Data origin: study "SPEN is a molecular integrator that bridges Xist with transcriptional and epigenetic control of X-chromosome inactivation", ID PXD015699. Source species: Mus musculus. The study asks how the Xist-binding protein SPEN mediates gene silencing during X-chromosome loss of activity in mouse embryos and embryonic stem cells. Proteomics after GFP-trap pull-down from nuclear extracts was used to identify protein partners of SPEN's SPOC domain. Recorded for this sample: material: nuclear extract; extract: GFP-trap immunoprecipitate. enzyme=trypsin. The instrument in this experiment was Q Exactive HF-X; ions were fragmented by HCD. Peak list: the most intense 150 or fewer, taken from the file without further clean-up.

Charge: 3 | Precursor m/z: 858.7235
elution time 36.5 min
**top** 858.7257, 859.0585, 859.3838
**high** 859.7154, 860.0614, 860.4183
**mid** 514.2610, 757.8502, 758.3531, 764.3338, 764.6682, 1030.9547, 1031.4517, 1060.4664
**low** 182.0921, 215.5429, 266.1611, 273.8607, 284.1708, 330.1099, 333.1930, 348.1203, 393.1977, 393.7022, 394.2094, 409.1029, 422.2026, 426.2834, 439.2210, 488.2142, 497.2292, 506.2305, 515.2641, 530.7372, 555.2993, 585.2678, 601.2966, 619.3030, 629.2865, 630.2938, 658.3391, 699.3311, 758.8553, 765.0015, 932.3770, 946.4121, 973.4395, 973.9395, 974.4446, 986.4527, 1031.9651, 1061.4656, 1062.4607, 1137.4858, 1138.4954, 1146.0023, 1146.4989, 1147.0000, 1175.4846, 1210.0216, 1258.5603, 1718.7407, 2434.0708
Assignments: 284.1708 y2 | 555.2993 y4 | 946.4121 y7 | 1060.4664 y9 | 530.7372 y9^2+ | 1175.4846 y10 | 1718.7407 y15 | 973.4395 y17^2+ | 1030.9547 y18^2+ | 514.2610 b4 | 629.2865 b5 | 393.1977 b6^2+ | 757.8502 b13^2+ | 1146.0023 b20^2+ | 266.1611 y2-H2O | 497.2292 b4-NH3 | 1137.4858 b20-NH3^2+ | 601.2966 a5 | 858.7257 parent^3+ | 393.7022 b6^2+ isotope | 515.2641 b4 isotope | 630.2938 b5 isotope | 758.3531 b13^2+ isotope | 758.8553 b13^2+ 2nd isotope | 859.0585 parent^3+ isotope | 973.9395 y17^2+ isotope | 974.4446 y17^2+ 2nd isotope | 1031.4517 y18^2+ isotope | 1061.4656 y9 isotope | 1062.4607 y9 2nd isotope | 1146.4989 b20^2+ isotope | 1147.0000 b20^2+ 2nd isotope
Best hit: RLEDDRAWQGTADGGMMERDHK
Confidence: 0.90
Elemental formula: C104H164N36O37S2
Mass error: -0.5 ppm
Matched intensity: 55%
Bonds covered: 9 of 21
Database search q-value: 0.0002
From protein: Scaffold attachment factor B1 (Safb, D3YXK2)
Organism: Mus musculus
Precursor neutral mass: 2573.149 Da
Order not shown by the fragments: R1-D4, W8-A12, M16-E18, R19-D20, H21-K22